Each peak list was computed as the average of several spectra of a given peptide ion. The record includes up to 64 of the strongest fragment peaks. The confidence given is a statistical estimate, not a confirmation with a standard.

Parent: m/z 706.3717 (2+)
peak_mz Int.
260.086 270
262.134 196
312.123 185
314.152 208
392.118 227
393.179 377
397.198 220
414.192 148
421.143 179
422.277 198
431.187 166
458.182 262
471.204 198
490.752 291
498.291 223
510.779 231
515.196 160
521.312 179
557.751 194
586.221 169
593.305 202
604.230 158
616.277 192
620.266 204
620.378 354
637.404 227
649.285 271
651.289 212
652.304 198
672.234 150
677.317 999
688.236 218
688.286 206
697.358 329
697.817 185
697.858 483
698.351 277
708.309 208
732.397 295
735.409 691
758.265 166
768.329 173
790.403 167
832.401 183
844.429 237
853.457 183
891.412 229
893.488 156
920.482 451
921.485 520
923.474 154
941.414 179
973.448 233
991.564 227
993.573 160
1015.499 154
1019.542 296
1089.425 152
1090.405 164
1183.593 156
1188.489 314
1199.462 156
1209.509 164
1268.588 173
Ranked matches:
1) RPPVAVDGQVMDK | 0.99
PTMs: none
Elemental formula: C60H102N18O19S
Intensity explained: 36%
Stretches of unproven order: R1-A5, G8-Q9, D12-K13
Fragment assignments:
  262.134 y2
  393.179 y3
  677.317 y6
  891.412 y8
  521.312 b5
  620.378 b6
  735.409 b7
  920.482 b9
  1019.542 b10
  991.564 a10
  697.358 parent-H2O^2
  697.858 parent-NH3^2
  698.351 parent-NH3^2 isotope
  921.485 b9 isotope

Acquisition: The material is from Zea mays. The method of fragmentation was CID.